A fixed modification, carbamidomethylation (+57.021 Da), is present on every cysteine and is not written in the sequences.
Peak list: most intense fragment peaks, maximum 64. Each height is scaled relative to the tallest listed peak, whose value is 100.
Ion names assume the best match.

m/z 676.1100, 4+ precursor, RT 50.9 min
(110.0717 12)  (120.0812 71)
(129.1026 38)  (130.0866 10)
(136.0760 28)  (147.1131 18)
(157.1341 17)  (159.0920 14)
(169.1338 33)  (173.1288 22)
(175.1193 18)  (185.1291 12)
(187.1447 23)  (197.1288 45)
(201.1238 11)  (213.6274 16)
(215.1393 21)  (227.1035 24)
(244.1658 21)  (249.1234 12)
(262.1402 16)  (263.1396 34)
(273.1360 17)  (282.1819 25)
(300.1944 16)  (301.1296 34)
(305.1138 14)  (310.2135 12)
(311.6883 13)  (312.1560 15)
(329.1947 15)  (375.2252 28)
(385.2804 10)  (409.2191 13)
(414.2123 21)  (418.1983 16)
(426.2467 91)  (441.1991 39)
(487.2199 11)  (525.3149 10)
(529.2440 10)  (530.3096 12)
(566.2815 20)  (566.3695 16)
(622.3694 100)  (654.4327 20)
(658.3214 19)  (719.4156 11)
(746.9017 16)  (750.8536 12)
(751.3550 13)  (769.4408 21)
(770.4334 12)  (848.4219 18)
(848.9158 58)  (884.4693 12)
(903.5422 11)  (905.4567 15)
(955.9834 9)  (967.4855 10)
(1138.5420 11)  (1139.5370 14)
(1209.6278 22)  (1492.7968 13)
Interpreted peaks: 175.12 = y1+; 329.19 = y3+; 426.25 = y4+; 213.63 = y4++; 525.31 = y5+; 622.37 = y6+; 311.69 = y6++; 769.44 = y7+; 884.47 = y8+; 1209.63 = y11+; 197.13 = b2+; 719.42 = b7+; 903.54 = b9+; 1492.80 = b15+; 746.90 = b15++; 409.22 = y4-NH3+; 530.31 = b5-NH3+; 169.13 = a2+; 441.20 = internal-PEVD; 120.08 = F immonium
Interpretation: VPRPPATLASSMGNLPEVDFPVPPGR
Est. probability: 90%
Modified residues: none | Precursor mass error: +1.9 ppm | Cleavages seen: 11 of 25 | From protein: POC1 centriolar protein homolog A (POC1A, Q8NBT0) | Position in protein: 313-338 | Organism: Homo sapiens | Order taken from the database: V1-P2, R3-T7, L8-A9, S10-L15, P16-V18, P24-G25

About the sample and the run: The origin of the sample is Homo sapiens. Proteolytic enzyme: trypsin. Fragmentation | HCD.